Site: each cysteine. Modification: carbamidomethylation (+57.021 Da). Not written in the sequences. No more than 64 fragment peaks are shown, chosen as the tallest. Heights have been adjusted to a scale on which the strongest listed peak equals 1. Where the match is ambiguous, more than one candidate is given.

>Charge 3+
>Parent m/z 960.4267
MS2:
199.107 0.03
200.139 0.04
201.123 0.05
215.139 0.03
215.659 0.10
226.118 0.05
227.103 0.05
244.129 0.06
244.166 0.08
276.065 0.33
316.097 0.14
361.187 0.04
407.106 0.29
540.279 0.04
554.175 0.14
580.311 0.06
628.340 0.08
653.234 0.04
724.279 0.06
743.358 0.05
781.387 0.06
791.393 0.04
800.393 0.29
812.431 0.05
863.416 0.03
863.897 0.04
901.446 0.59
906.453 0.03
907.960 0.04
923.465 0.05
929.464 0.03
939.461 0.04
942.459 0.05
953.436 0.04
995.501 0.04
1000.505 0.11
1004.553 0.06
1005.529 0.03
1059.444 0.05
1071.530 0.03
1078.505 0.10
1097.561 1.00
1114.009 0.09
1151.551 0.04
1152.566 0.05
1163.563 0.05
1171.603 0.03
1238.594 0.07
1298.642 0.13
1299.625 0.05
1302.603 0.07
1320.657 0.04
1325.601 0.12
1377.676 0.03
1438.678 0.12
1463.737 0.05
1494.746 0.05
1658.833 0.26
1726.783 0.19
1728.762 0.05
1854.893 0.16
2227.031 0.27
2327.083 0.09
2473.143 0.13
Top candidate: DCMFVAWDKPESDGGSPVTGYYIER [99%]
PTMs: only the fixed ones
Elemental formula: C127H183N31O42S2
Error: +0.2 ppm
Explained intensity: 66%
Bonds covered: 14 of 24
Protein match: Titin isoform X1 (ttn.1, A0AC58GHJ4)
Protein positions: 13426-13450
Protein's organism: Danio rerio
Order not fixed by the main ion series: D1-C2, W7-D8, P10-D13, G14-S16, Y22-R25
Annotated peaks: 580.311 -> y4, 743.358 -> y5, 800.393 -> y6, 901.446 -> y7, 1000.505 -> y8, 1097.561 -> y9, 1298.642 -> y12, 1726.783 -> y16, 863.897 -> y16++, 1854.893 -> y17, 1078.505 -> y19++, 2227.031 -> y20, 1114.009 -> y20++, 1163.563 -> y21++, 2473.143 -> y22, 1302.603 -> y23++, 276.065 -> b2, 407.106 -> b3, 554.175 -> b4, 653.234 -> b5, 724.279 -> b6, 540.279 -> y9-H2O++, 199.107 -> int(PE-CO), 201.123 -> int(VT), 227.103 -> int(PE), 244.129 -> int(DK)

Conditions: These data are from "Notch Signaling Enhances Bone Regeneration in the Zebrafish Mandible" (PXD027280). The sample was sourced from Danio rerio. The sample: material: regenerating mandible tissue. The proteins underwent trypsin digestion. Instrument used: Q Exactive HF. Note that fragments of known charge are reported as if singly charged.